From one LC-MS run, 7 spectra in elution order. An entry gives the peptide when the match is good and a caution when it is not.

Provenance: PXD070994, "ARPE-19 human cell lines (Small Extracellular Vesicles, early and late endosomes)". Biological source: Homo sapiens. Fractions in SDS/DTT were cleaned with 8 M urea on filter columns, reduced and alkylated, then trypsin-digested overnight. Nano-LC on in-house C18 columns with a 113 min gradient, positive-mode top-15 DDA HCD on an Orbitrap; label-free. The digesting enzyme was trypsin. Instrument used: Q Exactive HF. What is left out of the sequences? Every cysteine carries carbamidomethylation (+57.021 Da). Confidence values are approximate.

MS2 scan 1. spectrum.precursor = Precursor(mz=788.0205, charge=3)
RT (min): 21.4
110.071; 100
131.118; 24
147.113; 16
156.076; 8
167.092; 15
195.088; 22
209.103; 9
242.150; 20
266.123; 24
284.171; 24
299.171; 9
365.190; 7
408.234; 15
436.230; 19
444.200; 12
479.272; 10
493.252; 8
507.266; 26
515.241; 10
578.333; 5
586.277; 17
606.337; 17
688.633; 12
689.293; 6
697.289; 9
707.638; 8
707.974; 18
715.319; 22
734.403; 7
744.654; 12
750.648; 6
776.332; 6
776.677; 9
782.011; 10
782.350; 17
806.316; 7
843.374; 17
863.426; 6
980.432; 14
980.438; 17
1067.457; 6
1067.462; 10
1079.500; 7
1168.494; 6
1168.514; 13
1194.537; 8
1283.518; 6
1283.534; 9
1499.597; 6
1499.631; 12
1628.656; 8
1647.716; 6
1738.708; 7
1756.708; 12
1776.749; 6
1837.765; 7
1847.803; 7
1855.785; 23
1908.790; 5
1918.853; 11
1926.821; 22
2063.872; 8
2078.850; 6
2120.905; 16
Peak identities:
| m/z | ion |
|---|---|
| 147.113 | y1+ +K |
| 284.171 | y2+ +H |
| 444.200 | y3+ +C |
| 515.241 | y4+ +A |
| 586.277 | y5+ +A |
| 715.319 | y6+ +E |
| 843.374 | y7+ +Q |
| 980.438 | y8+ +H |
| 1067.462 | y9+ +S |
| 1168.514 | y10+ +T |
| 1283.534 | y11+ +D |
| 1499.631 | y13+ +TD |
| 1628.656 | y14+ +E |
| 1756.708 | y15+ +Q |
| 1855.785 | y16+ +V |
| 1926.821 | y17+ +A |
| 2063.872 | y18+ +H |
| 688.633 | y18+++ |
| 2120.905 | y19+ +G |
| 707.638 | y19+++ |
| 242.150 | b2+ +LQ |
| 299.171 | b3+ +G |
| 436.230 | b4+ +H |
| 507.266 | b5+ +A |
| 606.337 | b6+ +V |
| 734.403 | b7+ +Q |
| 863.426 | b8+ +E |
| 1079.500 | b10+ +TD |
| 1194.537 | b11+ +D |
| 1647.716 | b15+ |
| 1776.749 | b16+ +E |
| 1847.803 | b17+ +A |
| 1918.853 | b18+ +A |
| 2078.850 | b19+ +C |
| 806.316 | y14-NH3++ |
| 1738.708 | y15-H2O+ |
| 1837.765 | y16-H2O+ |
| 1908.790 | y17-H2O+ |
| 408.234 | a4+ |
| 479.272 | a5+ |
| 782.011 | precursor-H2O+++ |
| 782.350 | precursor-NH3+++ |
| 167.092 | int(GH-CO) |
| 195.088 | int(GH) |
| 209.103 | int(HA) |
| 266.123 | int(HQ) |
| 365.190 | int(GHAV) |
| 110.071 | imm. H |
| 707.974 | y19+++ isotope |
Peptide: LQGHAVQETDDTSHQEAACHK
Estimated confidence: 0.99
Elemental formula: C95H148N32O37S | Calculated mass: 2361.0404 Da | Explained intensity: 84% | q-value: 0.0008 | Protein match: Alpha-1-antiproteinase (SERPINA1, P34955) | Precursor neutral mass: 2361.040 Da | Peptide ends: one end was not made by the enzyme

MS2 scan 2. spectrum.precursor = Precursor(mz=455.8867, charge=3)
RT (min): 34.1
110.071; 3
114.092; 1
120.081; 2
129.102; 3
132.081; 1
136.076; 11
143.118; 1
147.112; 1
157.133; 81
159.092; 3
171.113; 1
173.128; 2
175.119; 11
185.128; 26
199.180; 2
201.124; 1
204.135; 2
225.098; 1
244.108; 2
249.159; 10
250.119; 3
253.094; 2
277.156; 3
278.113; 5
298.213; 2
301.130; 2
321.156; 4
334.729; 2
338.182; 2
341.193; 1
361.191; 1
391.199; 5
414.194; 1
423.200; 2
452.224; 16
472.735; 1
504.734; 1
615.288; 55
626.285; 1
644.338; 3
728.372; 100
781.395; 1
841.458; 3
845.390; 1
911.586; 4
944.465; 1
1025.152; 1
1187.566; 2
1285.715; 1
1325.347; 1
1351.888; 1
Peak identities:
| m/z | ion |
|---|---|
| 175.119 | y1+ +R |
| 845.390 | y7+ |
| 423.200 | y7++ |
| 504.734 | y8++ +Y |
| 626.285 | y10++ +GW |
| 171.113 | b2+ +LG |
| 644.338 | y6-CH4SO+ |
| 781.395 | y7-CH4SO+ |
| 391.199 | y7-CH4SO++ |
| 414.194 | y7-H2O++ |
| 944.465 | y8-CH4SO+ |
| 472.735 | y8-CH4SO++ |
| 1187.566 | y10-CH4SO+ |
| 143.118 | a2+ |
| 110.071 | imm. H |
| 136.076 | imm. Y |
| 159.092 | imm. W |
Peptide: LGWYHSM[Oxidation]EAVR as its M+1 isotope
Estimated confidence: 0.70
Next best: something else (0.30)
Precursor neutral mass: 1364.638 Da (M+1 peak)

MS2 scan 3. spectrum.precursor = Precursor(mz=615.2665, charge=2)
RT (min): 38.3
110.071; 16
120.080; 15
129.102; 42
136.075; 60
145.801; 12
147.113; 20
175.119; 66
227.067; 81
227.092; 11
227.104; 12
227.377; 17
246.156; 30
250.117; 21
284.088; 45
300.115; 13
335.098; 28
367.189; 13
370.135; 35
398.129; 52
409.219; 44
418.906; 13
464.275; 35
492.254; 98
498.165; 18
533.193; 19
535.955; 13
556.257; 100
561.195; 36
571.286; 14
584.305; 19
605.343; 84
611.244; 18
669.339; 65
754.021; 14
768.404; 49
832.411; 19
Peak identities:
| m/z | ion |
|---|---|
| 175.119 | y1+ +R |
| 246.156 | y2+ +A |
| 409.219 | y3+ +Y |
| 556.257 | y4+ +M[Oxidation] |
| 669.339 | y5+ +I |
| 832.411 | y6+ +Y |
| 227.067 | b2+ +EN[Ammonia-loss] |
| 284.088 | b3+ +G |
| 398.129 | b4+ +N |
| 561.195 | b5+ +Y |
| 492.254 | y4-CH4SO+ |
| 605.343 | y5-CH4SO+ |
| 768.404 | y6-CH4SO+ |
| 370.135 | a4+ |
| 136.075 | imm. Y |
Peptide: EN[Ammonia-loss]GNYIM[Oxidation]YAR
Estimated confidence: 0.65
Next best: ENGN[Ammonia-loss]YIM[Oxidation]YAR (0.10); something else (0.25)
Precursor neutral mass: 1228.518 Da

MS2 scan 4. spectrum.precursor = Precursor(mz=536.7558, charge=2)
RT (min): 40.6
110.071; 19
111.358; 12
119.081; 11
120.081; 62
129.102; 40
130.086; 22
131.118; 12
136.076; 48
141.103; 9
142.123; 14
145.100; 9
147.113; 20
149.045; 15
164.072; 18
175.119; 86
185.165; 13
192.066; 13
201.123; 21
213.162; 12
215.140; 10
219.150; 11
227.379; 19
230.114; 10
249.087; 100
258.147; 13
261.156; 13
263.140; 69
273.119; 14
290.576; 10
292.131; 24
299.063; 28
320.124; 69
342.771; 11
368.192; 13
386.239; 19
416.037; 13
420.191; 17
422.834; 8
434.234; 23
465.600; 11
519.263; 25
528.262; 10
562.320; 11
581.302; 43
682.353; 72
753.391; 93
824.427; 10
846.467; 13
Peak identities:
| m/z | ion |
|---|---|
| 175.119 | y1+ +R |
| 434.234 | y4+ +TSA |
| 581.302 | y5+ +F |
| 682.353 | y6+ +T |
| 753.391 | y7+ +A |
| 824.427 | y8+ +A |
| 192.066 | b1+ +[Formyl]-Y |
| 249.087 | b2+ +G |
| 320.124 | b3+ +A |
| 368.192 | y7-H2O++ |
| 164.072 | a1+ |
| 292.131 | a3+ |
| 120.081 | imm. F |
| 136.076 | imm. Y |
Peptide: [Formyl]-YGAATFTSAR
Estimated confidence: 0.90
Elemental formula: C47H69N13O16 | Calculated mass: 1071.4985 Da | Explained intensity: 55% | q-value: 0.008 | Protein match: Alpha-2-macroglobulin (A2M, Q7SIH1) | Precursor neutral mass: 1071.497 Da

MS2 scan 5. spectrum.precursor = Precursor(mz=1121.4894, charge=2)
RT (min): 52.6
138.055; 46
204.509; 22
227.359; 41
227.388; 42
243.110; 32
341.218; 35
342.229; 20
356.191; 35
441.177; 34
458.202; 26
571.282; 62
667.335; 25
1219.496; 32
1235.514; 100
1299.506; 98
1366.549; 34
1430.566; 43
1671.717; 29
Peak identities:
| m/z | ion |
|---|---|
| 1299.506 | y11+ |
| 1430.566 | y12+ +M |
| 1671.717 | y14+ +LQ |
| 458.202 | b4+ |
| 571.282 | b5+ +L |
| 1235.514 | y11-CH4SO+ |
| 441.177 | b4-NH3+ |
| 667.335 | b6-NH3+ |
| 243.110 | int(QN) |
| 341.218 | int(NLL) |
Peptide: NTQNLLQMPYGCGEQN[Deamidated]M[Oxidation]AR
Estimated confidence: 0.45
Next best: NTQNLLQMPYGCGEQ[Deamidated]NM[Oxidation]AR (0.10); something else (0.45)
Precursor neutral mass: 2240.964 Da

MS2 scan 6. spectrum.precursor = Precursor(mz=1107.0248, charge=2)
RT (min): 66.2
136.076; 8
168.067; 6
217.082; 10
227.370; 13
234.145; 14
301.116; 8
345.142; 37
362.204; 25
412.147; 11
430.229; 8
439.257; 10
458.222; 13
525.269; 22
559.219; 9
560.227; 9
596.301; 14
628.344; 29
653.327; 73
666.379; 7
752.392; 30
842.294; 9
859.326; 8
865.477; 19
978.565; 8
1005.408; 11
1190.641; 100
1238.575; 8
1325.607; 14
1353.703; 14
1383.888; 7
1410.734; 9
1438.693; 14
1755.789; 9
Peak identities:
| m/z | ion |
|---|---|
| 1325.607 | y11+ |
| 1438.693 | y12+ +L |
| 560.227 | b4+ |
Peptide: DRQCRGLELIASENFCSR as its M+2 isotope
Estimated confidence: 0.60
Next best: something else (0.40)
Precursor neutral mass: 2212.035 Da (M+2 peak)

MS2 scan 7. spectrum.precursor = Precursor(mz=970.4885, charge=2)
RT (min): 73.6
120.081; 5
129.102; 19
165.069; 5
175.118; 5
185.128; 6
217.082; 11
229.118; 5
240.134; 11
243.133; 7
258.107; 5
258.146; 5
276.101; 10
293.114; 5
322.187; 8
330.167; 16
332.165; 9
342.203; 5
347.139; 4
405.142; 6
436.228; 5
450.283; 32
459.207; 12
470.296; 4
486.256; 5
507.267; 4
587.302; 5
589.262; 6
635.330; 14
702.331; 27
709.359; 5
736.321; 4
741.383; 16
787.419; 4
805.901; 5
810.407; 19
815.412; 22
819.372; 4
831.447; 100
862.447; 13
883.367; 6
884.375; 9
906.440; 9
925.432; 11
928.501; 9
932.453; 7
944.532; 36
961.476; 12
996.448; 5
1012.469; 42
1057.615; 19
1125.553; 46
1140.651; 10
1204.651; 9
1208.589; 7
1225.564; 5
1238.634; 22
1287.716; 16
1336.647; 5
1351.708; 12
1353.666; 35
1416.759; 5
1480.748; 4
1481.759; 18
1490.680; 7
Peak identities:
| m/z | ion |
|---|---|
| 175.118 | y1+ +R |
| 322.187 | y2+ +F |
| 436.228 | y3+ +N |
| 507.267 | y4+ +A |
| 635.330 | y6+ +GA |
| 831.447 | y8+ +PV |
| 944.532 | y9+ +L |
| 1057.615 | y10+ +I |
| 185.128 | b2+ +LA |
| 883.367 | b7+ |
| 996.448 | b8+ +I |
| 702.331 | b6-H2O+ |
| 120.081 | imm. F |
Peptide: LAMQEFM[Dioxidation]ILPVGAANFR
Estimated confidence: 0.80
Next best: LAM[Dioxidation]QEFMILPVGAANFR (0.05)
Protein match: Alpha-enolase (ENO1, P06733) | Precursor neutral mass: 1938.962 Da
Apparently also in the isolation window: TDLEKDIISDTSGDFRK [z=2] - b2+ 217.082, b3+ 330.167, y3+ 450.283, b4+ 459.207, b5+ 587.302, y6+ 709.359, y7+ 810.407, b7+ 815.412, y8+ 925.432, b8+ 928.501, y9+ 1012.469, y10+ 1125.553, y11+ 1238.634, y12+ 1353.666, y13+ 1481.759, b14+ 1490.680